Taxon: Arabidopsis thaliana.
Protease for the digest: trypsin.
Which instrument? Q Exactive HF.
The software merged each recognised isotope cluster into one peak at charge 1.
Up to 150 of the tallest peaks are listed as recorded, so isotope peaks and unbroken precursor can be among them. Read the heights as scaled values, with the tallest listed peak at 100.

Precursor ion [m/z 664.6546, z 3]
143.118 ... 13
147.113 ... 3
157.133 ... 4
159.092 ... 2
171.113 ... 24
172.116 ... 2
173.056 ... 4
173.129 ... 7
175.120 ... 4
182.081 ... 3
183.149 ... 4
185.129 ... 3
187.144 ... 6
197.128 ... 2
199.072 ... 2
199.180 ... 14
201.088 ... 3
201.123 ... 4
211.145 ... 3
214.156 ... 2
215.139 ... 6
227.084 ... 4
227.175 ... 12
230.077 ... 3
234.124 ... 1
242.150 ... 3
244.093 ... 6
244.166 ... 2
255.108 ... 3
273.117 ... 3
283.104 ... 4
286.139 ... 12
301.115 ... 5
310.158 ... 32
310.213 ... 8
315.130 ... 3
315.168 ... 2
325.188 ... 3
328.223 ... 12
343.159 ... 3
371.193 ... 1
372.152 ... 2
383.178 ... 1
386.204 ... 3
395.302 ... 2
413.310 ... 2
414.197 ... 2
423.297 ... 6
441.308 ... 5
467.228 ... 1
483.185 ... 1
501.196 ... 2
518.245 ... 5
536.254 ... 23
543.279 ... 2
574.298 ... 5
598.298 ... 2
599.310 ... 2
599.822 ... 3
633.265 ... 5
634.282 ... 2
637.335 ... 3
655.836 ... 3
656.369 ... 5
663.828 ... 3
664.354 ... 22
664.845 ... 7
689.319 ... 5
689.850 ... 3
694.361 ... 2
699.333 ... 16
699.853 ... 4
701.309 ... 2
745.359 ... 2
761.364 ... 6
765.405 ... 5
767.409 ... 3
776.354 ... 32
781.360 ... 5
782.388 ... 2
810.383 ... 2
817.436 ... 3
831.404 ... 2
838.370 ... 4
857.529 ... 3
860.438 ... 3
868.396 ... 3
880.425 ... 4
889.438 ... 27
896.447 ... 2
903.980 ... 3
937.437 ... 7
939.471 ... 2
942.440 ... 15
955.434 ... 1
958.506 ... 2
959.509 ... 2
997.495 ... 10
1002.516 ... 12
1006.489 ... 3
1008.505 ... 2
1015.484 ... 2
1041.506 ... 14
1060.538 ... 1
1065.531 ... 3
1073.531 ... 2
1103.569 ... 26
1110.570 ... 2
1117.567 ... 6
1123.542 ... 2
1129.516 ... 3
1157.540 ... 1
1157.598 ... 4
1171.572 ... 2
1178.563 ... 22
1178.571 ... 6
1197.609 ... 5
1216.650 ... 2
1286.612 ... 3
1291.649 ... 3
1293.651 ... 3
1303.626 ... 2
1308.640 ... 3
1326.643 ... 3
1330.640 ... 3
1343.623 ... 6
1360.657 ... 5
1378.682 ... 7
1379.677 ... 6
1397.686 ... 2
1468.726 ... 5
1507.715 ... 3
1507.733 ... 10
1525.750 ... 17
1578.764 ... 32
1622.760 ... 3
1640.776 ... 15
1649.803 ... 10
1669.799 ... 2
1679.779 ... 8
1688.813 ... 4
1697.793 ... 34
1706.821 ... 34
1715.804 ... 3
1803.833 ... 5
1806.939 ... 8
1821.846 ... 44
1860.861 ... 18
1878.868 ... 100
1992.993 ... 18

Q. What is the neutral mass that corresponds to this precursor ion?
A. 1990.942 Da, obtained as 3 × (m/z − 1.00728).

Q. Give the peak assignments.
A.
143.118: a2
171.113: b2
172.116: b2 isotope
173.056: int. GD
173.129: int. SL-CO
182.081: y1
201.088: int. AE
201.123: int. SL
230.077: int. GDG
244.093: int. DGA
286.139: b3
301.115: int. GDGA
315.130: int. DGAA
315.168: a4
343.159: b4
386.204: a5
414.197: b5
467.228: b6-H2O
518.245: y2-H2O
536.254: y2
689.850: y9++
701.309: b8
745.359: y10-H2O++
761.364: int. KDYK[Biotin]
942.440: y5
1041.506: y6
1178.563: y7
1291.649: y8
1293.651: b13
1378.682: y9
1379.677: y9 isotope
1507.733: y10
1578.764: y11
1649.803: y12
1688.813: y13-H2O
1706.821: y13
1803.833: y14-H2O
1821.846: y14
1860.861: y15-H2O
1878.868: y15

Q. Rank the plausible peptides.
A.
  LGDGAAESLHVKDYK[Biotin]Y, probable, 90%

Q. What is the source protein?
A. Fructose-bisphosphate aldolase 8, cytosolic (FBA8, Q9LF98), residues 343 to 358 (not unique: other genes encoding it, 3).